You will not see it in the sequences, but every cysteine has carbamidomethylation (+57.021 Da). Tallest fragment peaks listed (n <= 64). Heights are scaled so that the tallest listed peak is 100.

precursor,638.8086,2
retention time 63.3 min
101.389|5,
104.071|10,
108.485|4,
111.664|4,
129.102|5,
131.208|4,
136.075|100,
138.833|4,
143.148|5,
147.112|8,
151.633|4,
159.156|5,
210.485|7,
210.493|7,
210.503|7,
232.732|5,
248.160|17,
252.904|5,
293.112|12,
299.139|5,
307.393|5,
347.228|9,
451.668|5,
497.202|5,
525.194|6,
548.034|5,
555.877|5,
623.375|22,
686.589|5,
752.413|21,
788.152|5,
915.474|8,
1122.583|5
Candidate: [Gln->pyro-Glu]-QSYYEYLVTK
Est. probability: 99%
Formula: C61H85N11O19 | Error: +0.3 ppm | Backbone bonds with an ion: 6 of 9 | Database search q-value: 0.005
Fragment annotation:
y1-H2O	129.102
Y immonium	136.075
y1	147.112
y2	248.160
int. YE	293.112
y3	347.228
a4	497.202
b4	525.194
y5	623.375
y6	752.413
y7	915.474

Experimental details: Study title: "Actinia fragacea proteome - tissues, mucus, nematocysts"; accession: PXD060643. Taxon: Actinia fragacea. Proteome survey of the sea anemone Actinia fragacea, comparing the venomous nematocyst extract with four tissues (acrorhagi, tentacles, mesenteric filaments, column) and mucus secretion. Nematocysts were isolated from pooled tentacles of specimen batches, and tissues and mucus were dissected from three specimens, to catalogue toxins, antimicrobial peptides and other bioactive proteins. Proteins were subjected to digestion with trypsin. The measurements were made on Q Exactive HF.